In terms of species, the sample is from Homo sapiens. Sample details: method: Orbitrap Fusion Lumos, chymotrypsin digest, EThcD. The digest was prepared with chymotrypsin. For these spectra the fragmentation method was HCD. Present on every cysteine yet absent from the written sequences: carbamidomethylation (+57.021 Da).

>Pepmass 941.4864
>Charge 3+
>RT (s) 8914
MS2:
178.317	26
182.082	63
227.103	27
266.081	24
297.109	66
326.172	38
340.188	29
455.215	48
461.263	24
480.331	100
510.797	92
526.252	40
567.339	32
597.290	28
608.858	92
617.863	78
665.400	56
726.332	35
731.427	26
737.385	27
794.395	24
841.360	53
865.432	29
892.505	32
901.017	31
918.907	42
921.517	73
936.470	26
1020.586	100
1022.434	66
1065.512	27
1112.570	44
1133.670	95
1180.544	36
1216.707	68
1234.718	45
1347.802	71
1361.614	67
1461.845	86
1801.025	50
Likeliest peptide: RLPIPESQVITINPELPVEEAAEDY
Probability: 0.90
Mods: none; Chemical formula: C126H200N30O43; Theoretical neutral mass: 2821.4386 Da; Error: -0.4 ppm; Protein match: 6-phosphogluconolactonase (PGLS, O95336); Protein positions: 102-126; Species: Homo sapiens; Specificity: one end was not made by the enzyme
Ion assignments: y(1) at 182.082, int(PE) at 227.103, y(2) at 297.109, int(PVE) at 326.172, int(IPE) at 340.188, int(PVEE) at 455.215, b(8)^2 at 461.263, b(4) at 480.331, b(9)^2 at 510.797, int(PVEEA) at 526.252, b(10)^2 at 567.339, int(PVEEAA) at 597.290, b(11)-18^2 at 608.858, b(11)^2 at 617.863, b(12)-18^2 at 665.400, b(13)^2 at 731.427, b(16)-17^2 at 892.505, b(16)^2 at 901.017, b(8) at 921.517, b(9) at 1020.586, y(9) at 1022.434, b(10) at 1133.670, b(11)-18 at 1216.707, b(11) at 1234.718, b(12) at 1347.802, y(12) at 1361.614, b(13) at 1461.845, b(16) at 1801.025